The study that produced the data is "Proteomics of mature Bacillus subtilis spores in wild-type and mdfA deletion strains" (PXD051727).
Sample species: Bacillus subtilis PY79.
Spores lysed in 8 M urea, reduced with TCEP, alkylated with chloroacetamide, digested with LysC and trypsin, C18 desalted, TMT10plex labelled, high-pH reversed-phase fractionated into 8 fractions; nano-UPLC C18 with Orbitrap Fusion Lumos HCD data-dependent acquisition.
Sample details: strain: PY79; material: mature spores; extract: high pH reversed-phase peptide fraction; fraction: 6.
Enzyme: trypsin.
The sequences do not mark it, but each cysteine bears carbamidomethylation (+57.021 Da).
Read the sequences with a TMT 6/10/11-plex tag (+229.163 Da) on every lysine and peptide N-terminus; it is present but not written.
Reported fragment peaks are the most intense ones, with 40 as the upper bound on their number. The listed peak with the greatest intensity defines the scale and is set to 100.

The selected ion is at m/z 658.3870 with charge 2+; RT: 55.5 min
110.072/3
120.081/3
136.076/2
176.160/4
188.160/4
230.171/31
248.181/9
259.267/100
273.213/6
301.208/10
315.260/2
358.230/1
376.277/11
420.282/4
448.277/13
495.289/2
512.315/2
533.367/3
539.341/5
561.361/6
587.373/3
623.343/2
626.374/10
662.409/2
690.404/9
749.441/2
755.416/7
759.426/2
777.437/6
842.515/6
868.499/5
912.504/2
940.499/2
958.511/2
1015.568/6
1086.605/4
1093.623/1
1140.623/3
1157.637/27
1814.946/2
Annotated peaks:
  120.081 imm(F)
  136.076 imm(Y)
  230.171 whole tag
  273.213 a1
  301.208 b1
  376.277 y1
  420.282 a2
  448.277 b2
  533.367 a3
  539.341 y2
  561.361 b3
  626.374 y3
  662.409 a4
  690.404 b4
  749.441 a5
  755.416 y4
  759.426 b5-H2O
  777.437 b5
  868.499 y5
  912.504 a6
  940.499 b6
  1015.568 y6
ID: AFIESYK (0.99)
Modified residues: only the fixed ones; Monoisotopic mass: 1314.7589 Da; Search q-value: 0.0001; Protein match: FMN-dependent NADH:quinone oxidoreductase 2 (azoR2, O32224); Position in protein: 25-31; Organism: Bacillus subtilis; Observed mass: 1314.759 Da; Order not fixed by the main ion series: none